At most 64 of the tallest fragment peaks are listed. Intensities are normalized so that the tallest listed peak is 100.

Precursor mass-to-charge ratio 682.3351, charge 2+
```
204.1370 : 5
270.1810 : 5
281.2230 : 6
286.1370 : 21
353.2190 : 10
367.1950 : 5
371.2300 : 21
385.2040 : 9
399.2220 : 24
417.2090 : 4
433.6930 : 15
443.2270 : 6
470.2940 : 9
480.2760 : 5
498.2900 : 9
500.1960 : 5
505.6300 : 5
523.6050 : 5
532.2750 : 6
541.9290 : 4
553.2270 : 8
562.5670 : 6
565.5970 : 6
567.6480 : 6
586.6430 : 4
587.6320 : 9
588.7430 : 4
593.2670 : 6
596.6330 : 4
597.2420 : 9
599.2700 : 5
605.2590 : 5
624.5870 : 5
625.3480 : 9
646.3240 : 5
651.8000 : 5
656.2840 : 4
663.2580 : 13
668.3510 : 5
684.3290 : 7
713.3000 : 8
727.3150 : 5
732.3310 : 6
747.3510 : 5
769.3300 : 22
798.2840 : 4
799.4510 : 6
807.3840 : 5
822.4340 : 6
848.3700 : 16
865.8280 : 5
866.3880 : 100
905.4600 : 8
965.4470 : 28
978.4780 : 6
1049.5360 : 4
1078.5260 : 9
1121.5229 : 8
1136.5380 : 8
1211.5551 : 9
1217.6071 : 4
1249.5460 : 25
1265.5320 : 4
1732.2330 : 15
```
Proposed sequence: LN[Deamidated]GLVPGSEYEGK [70%]
Precursor neutral mass: 1362.656 Da
Peaks accounted for: y8 (866.3880), y9 (965.4470), b4 (399.2220), y7 (769.3300), b3 (286.1370), y8-H2O (848.3700), y8^2+ (433.6930), int. PGSEYE (663.2580), a5 (470.2940), b5 (498.2900), y10 (1078.5260), int. N[Deamidated]GLV (385.2040), y2 (204.1370), int. GLV (270.1810), b5-H2O (480.2760)

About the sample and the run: Protein cleavage by trypsin. Spectrometer: timsTOF Pro.